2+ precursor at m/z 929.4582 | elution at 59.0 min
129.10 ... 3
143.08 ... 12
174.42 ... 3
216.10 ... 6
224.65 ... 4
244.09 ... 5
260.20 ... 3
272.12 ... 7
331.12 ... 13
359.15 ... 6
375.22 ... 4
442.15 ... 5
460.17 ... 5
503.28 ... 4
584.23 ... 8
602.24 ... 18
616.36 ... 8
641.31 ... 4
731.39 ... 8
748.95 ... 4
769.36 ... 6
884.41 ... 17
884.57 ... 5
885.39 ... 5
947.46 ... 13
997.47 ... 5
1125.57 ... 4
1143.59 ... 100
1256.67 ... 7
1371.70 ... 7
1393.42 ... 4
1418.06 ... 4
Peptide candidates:
- AAESQDIPVTDDLQDLK - 0.99
Modified residues: none | Formula: C78H128N20O32 | Calculated mass: 1856.9004 Da | Mass error: +0.8 ppm | Intensity explained: 81% | Bond coverage: 12 of 16 | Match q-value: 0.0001 | Protein match: Glucose-methanol-choline oxidoreductase N-terminal domain-containing protein (ASPBRDRAFT_197368, A0A1L9UG76) | Position in protein: 166-182 | Species: Aspergillus brasiliensis | Precursor neutral mass: 1856.902 Da
Matched peaks:
129.10 ... 3 (y1-18)
143.08 ... 12 (b2)
174.42 ... 3 (?)
216.10 ... 6 (SQ internal)
224.65 ... 4 (?)
244.09 ... 5 (QD internal)
260.20 ... 3 (y2)
272.12 ... 7 (b3)
331.12 ... 13 (SQD internal)
359.15 ... 6 (b4)
375.22 ... 4 (y3)
442.15 ... 5 (?)
460.17 ... 5 (ESQD internal)
503.28 ... 4 (y4)
584.23 ... 8 (b6-18)
602.24 ... 18 (b6)
616.36 ... 8 (y5)
641.31 ... 4 (PVTDDL internal)
731.39 ... 8 (y6)
748.95 ... 4 (?)
769.36 ... 6 (?)
884.41 ... 17 (?)
884.57 ... 5 (?)
885.39 ... 5 (?)
947.46 ... 13 (y8)
997.47 ... 5 (?)
1125.57 ... 4 (y10-18)
1143.59 ... 100 (y10)
1256.67 ... 7 (y11)
1371.70 ... 7 (y12)
1393.42 ... 4 (?)
1418.06 ... 4 (?)

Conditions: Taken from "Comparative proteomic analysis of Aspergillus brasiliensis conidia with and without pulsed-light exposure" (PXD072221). The sample under study is from Aspergillus brasiliensis CBS 101740. Recorded for this sample: strain: CBS 101740; material: conidia; treatment: untreated control; dose: 0 J/cm2. The protein sample was treated with trypsin for digestion. The mass spectrometer used for acquisition was Q Exactive HF.